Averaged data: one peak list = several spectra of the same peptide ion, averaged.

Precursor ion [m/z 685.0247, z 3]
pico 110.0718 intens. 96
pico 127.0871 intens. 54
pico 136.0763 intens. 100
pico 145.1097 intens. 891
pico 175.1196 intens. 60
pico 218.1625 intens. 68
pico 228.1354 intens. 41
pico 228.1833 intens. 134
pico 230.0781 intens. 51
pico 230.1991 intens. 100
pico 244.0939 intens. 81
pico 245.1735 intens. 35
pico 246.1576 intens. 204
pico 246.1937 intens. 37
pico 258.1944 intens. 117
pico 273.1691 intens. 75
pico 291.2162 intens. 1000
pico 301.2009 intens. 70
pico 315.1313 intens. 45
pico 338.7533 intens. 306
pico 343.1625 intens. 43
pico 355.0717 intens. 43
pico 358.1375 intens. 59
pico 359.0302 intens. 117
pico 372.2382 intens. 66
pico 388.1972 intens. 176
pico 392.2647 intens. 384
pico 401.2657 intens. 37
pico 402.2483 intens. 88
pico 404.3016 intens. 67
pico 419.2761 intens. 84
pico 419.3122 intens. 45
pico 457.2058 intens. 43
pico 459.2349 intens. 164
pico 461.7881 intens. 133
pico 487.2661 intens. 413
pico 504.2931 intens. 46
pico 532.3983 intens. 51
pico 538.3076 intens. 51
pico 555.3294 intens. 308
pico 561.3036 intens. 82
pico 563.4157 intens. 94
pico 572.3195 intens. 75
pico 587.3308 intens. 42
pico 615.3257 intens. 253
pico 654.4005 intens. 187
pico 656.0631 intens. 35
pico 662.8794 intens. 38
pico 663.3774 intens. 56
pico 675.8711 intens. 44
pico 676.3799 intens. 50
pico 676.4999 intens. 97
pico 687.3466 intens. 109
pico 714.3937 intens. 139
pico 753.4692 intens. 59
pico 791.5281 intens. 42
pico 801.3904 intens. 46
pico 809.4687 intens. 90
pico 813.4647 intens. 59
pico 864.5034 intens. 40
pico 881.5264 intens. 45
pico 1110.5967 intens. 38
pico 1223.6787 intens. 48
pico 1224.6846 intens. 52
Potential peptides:
  (+144.10)-QDALDNTNDMDLK(+144.10)K(+144.10) | 99%
Molecular formula: C77[13C]9H145N22[15N]3O30S
Calculated monoisotopic mass: 2052.0523 Da
Explained intensity: 42%
Bond coverage: 11 of 13
Protein: Acidic leucine-rich nuclear phosphoprotein 32-related protein (PF14_0257, Q8ILI6)
Position in protein: 264-277
Organism: Plasmodium falciparum
Order not fixed by the main ion series: T7-D9
Labelled peaks:
145.1097: cleaved tag
245.1735: a1
273.1691: b1
291.2162: y1
338.7533: y3²⁺
343.1625: int LDN
388.1972: b2
459.2349: b3
461.7881: y5²⁺
563.4157: y2
572.3195: b4
676.4999: y3
687.3466: b5
791.5281: y4
801.3904: b6

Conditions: Organism(s): Plasmodium falciparum. Ion dissociation was performed by HCD.